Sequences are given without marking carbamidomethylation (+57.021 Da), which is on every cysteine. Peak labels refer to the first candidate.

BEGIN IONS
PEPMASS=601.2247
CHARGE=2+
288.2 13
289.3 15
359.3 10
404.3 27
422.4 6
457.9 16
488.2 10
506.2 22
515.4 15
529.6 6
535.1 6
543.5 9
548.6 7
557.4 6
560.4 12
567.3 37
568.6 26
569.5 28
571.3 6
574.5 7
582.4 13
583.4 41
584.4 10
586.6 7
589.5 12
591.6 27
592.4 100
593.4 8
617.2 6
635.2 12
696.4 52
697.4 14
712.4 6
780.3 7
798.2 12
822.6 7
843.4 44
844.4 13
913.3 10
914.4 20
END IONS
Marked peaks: b_3 at 288.2; y_3 at 289.3; b_4 at 359.3; y_4 at 404.3; y_7++ at 422.4; y_8++ at 457.9; b_5-H2O at 488.2; b_5 at 506.2; y_9++ at 515.4; y_5 at 567.3; p-H2O++ at 592.4; b_6-H2O at 617.2; b_6 at 635.2; y_6 at 696.4; y_6 iso1 at 697.4; b_7-H2O at 780.3; b_7 at 798.2; y_7 at 843.4; y_7 iso1 at 844.4; b_8 at 913.3; y_8 at 914.4
ID: DGDAM[Oxidation]EYDGGR (99%)
Modifications: oxidation on M5
Chemical formula: C46H68N14O22S
Calculated mass: 1200.4353 Da
Share of listed intensity explained: 65%
Bonds covered: 7 of 10

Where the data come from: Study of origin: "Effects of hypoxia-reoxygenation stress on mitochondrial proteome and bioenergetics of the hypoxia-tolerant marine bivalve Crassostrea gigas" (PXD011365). Sample species: Magallana gigas. The sample: material: gill mitochondria; extract: phosphoprotein-enriched mitochondrial proteins. Enzymatic digestion was performed using trypsin. The fragment scans are low resolution (about ±0.5 m/z).